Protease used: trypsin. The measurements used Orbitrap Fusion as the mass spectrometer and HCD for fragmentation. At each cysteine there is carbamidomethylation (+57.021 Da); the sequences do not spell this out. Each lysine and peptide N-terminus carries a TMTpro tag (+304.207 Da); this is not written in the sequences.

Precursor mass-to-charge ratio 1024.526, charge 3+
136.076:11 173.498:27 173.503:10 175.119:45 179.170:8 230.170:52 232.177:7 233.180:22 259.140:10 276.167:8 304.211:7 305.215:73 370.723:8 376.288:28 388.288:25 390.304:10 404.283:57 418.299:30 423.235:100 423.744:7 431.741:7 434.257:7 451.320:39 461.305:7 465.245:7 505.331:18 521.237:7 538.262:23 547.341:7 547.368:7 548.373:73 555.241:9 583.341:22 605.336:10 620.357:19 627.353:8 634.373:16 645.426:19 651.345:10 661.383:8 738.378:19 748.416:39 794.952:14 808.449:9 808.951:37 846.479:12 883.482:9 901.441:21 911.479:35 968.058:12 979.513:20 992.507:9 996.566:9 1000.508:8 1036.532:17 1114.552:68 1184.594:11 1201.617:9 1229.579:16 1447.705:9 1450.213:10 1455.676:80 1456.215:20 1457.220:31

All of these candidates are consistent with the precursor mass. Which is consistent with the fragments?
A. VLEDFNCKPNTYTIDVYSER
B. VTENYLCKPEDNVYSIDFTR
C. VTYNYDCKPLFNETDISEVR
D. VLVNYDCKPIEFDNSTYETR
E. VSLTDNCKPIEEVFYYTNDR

B, namely VTENYLCKPEDNVYSIDFTR. Matched b and y ions by option: 2 for A, 20 for B, 3 for C, 3 for D and 2 for E.

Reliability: 0.99
Matched peaks: {"423.235": "y3", "1455.676": "y12", "305.215": "whole tag", "1114.552": "y9", "404.283": "b1", "175.119": "y1", "748.416": "b4", "808.951": "b8++", "911.479": "b5", "376.288": "a1", "538.262": "y4", "901.441": "y7", "979.513": "b11++", "738.378": "y6", "505.331": "b2", "1036.532": "b12++", "634.373": "b3", "1229.579": "y10", "136.076": "Imm-Y", "1184.594": "b7", "651.345": "y5", "259.140": "y2-NH3", "883.482": "a5", "555.241": "internal PEDNV", "1000.508": "y8", "276.167": "y2", "521.237": "y4-NH3"}